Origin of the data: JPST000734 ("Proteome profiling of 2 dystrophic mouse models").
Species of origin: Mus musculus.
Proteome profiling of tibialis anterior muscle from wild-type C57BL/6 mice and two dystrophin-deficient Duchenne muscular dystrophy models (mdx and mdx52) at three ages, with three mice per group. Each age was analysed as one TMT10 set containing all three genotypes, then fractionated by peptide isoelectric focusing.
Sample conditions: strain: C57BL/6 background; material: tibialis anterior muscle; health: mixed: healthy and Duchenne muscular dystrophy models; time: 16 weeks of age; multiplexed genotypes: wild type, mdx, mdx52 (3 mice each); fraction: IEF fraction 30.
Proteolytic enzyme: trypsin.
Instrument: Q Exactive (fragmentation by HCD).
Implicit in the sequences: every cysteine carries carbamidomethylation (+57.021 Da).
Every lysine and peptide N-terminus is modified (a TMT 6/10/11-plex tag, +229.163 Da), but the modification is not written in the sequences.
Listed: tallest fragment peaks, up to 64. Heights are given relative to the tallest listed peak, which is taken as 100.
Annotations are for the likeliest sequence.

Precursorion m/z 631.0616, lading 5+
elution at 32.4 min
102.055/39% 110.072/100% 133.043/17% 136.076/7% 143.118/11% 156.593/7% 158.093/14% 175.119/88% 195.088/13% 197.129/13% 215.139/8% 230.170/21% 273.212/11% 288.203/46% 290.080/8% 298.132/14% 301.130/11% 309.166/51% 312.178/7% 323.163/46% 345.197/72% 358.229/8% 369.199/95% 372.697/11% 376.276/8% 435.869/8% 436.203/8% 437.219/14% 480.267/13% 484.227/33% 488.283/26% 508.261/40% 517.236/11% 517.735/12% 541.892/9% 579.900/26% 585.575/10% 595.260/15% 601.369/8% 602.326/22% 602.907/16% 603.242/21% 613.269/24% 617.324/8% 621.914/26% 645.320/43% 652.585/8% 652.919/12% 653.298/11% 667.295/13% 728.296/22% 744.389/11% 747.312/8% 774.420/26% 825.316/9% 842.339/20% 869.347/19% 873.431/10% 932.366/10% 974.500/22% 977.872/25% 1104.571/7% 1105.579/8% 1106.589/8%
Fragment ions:
175.12 → y1 +R
312.18 → y2 +H
156.59 → y2++
369.20 → y3 +G
484.23 → y4 +D
613.27 → y5 +E
728.30 → y6 +D
842.34 → y7 +N
345.20 → b1 +D
508.26 → b2 +Y
645.32 → b3 +H
323.16 → b3++
744.39 → b4 +V
372.70 → b4++
873.43 → b5 +E
437.22 → b5++
517.24 → b6++ +C
667.30 → b8++ +YH
747.31 → b9++ +C
869.35 → b11++ +ED
579.90 → b11+++
977.87 → b13++ +CG
158.09 → y1-NH3
595.26 → y5-H2O
298.13 → y5-H2O++
825.32 → y7-NH3
480.27 → a2
617.32 → a3
195.09 → internal GH
290.08 → internal EC
301.13 → internal YH
102.06 → immonium E
110.07 → immonium H
133.04 → immonium C(cam)
136.08 → immonium Y
230.17 → cleaved tag
517.74 → b6++ iso1
Top hit: DYHVECYHCEDCGLELNDEDGHR
Match confidence: 0.99
Modifications: only the fixed ones | Elemental formula: C126[13C]4H188N37[15N]O48S3 | Calculated mass: 3150.2705 Da | Error: +0.4 ppm | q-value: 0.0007 | From protein: LIM domain-containing protein 1 (Limd1, Q9QXD8) | Species: Mus musculus | Observed mass: 3150.272 Da | Residues the ladder does not order: Y7-H8, E10-D11, C12-G13, L14-L16